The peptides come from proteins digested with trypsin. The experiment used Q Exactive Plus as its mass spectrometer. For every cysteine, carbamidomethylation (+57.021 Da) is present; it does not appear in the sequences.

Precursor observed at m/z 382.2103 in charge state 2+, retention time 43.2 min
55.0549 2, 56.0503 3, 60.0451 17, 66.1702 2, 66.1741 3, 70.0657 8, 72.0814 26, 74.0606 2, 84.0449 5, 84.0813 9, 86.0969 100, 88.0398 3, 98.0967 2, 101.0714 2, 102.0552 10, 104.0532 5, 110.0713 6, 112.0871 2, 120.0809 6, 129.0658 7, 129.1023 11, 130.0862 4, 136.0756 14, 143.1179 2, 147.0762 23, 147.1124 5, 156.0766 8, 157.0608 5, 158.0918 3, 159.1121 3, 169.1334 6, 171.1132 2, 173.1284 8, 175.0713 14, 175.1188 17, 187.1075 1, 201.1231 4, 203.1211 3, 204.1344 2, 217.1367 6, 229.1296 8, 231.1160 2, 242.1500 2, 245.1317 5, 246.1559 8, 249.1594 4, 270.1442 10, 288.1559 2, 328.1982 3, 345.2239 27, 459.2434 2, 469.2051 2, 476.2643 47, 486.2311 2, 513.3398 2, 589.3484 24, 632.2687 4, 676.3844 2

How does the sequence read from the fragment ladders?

The precursor, m/z 382.2103 with charge state 2+, has neutral mass 762.406 Da.

From the C-terminus, the y series, with water plus one proton (19.018) as its origin:
y1 175.1188: +156.1010 = R
y2 246.1559: +71.0371 = A
y3 345.2239: +99.0680 = V
y4 476.2643: +131.0404 = M
y5 589.3484: +113.0841 = L/I
y6 676.3844: +87.0360 = S
From the last y ion up to MH+: 87.03 = S

The b series is read from the N-terminus and starts from a proton (1.007):
b2 175.0713: +174.0640 = possibly S + S
b3 288.1559: +113.0846 = L/I

Calculated mass 762.406 Da; matched peptide SSLMVAR. Caveat: nothing in these steps tells L from I.

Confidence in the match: almost certain
Identified fragments:
60.05	a1
72.08	imm(V)
86.10	imm(L/I)
104.05	imm(M)
112.09	imm(R-NH3)
143.12	VA-CO internal
147.08	a2
157.06	b2-H2O
158.09	y1-NH3
171.11	VA internal
173.13	SL-CO internal
175.07	b2
175.12	y1
201.12	SL internal
203.12	MV-CO internal
217.14	LM-CO internal
229.13	y2-NH3
231.12	MV internal
245.13	LM internal
246.16	y2
270.14	b3-H2O
288.16	b3
328.20	y3-NH3
345.22	y3
476.26	y4
589.35	y5
676.38	y6